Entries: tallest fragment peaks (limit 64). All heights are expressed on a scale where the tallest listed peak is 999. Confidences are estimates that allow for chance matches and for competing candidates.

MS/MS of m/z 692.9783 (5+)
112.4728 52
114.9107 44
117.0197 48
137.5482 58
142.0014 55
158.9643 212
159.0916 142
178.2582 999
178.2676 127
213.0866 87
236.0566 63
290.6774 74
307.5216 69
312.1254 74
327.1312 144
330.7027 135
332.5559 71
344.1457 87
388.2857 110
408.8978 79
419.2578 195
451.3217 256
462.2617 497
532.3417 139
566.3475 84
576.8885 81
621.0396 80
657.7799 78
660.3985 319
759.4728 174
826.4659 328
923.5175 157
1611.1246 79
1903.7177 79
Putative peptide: (tmtpro)-NIQVDEANLLTWQGLIVPDNPPYDK(tmtpro), probable
Calculated monoisotopic mass: 3459.8535 Da
Mass error: +0.5 ppm
Cleavages seen: 8 of 24
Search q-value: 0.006
Organism: Mus musculus
Observed mass: 3459.855 Da
Marked peaks:
112.4728 52 ?
114.9107 44 ?
117.0197 48 ?
137.5482 58 ?
142.0014 55 ?
158.9643 212 ?
159.0916 142 Imm-W
178.2582 999 ?
178.2676 127 ?
213.0866 87 PD internal
236.0566 63 ?
290.6774 74 ?
307.5216 69 ?
312.1254 74 ?
327.1312 144 PDN internal
330.7027 135 ?
332.5559 71 ?
344.1457 87 VDE internal
388.2857 110 ?
408.8978 79 ?
419.2578 195 b1
451.3217 256 y1
462.2617 497 y5 2+
532.3417 139 b2
566.3475 84 y2
576.8885 81 ?
621.0396 80 ?
657.7799 78 ?
660.3985 319 b3
759.4728 174 b4
826.4659 328 y4
923.5175 157 y5
1611.1246 79 ?
1903.7177 79 ?

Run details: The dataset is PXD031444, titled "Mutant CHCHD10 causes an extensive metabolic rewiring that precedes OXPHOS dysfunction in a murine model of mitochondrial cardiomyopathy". This one is from Mus musculus. Conditions of this sample: material: heart. Digestion was done with trypsin. Fragmentation by HCD; spectra measured on Orbitrap Fusion Lumos.